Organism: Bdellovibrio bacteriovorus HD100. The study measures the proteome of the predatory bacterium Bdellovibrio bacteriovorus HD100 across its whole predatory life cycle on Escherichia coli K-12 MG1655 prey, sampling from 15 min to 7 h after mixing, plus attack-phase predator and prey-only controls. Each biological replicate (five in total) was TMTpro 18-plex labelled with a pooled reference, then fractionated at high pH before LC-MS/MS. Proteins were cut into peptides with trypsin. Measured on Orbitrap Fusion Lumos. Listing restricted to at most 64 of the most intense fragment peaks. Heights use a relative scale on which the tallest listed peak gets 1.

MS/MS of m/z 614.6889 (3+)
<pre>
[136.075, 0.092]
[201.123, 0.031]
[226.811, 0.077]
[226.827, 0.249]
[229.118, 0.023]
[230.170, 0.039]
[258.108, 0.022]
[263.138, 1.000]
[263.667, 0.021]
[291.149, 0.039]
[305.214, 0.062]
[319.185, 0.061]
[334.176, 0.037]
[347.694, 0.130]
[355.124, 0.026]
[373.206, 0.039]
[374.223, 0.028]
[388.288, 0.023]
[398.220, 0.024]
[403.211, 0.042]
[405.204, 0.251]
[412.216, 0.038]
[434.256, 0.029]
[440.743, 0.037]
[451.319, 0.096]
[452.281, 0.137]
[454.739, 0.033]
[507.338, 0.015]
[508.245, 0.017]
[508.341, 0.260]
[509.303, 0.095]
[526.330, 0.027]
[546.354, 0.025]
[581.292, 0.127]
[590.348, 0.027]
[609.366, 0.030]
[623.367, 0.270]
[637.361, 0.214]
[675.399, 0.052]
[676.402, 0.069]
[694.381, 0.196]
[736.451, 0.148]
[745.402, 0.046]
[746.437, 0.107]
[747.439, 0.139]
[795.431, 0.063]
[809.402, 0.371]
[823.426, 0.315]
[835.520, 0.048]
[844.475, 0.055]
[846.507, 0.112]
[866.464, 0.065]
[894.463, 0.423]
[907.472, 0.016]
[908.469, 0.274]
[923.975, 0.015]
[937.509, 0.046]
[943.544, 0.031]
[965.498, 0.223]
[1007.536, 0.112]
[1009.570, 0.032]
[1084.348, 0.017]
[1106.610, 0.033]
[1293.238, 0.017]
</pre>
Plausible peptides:
#1 [+304.2071]-EM[+15.9949]LDVVVIDGK[+304.2071] | 99%
Precursor error: -0.9 ppm
Backbone bonds with an ion: 10 of 10
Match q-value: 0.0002
Stretches of unproven order: none
Fragment matches: 451.319 is y1, 508.341 is y2, 623.367 is y3, 736.451 is y4, 835.520 is y5, 434.256 is b1, 581.292 is b2, 694.381 is b3, 809.402 is b4, 908.469 is b5, 1007.536 is b6, 1106.610 is b7, 745.402 is b4-CH4SO, 844.475 is b5-CH4SO, 943.544 is b6-CH4SO, 305.214 is cleaved tag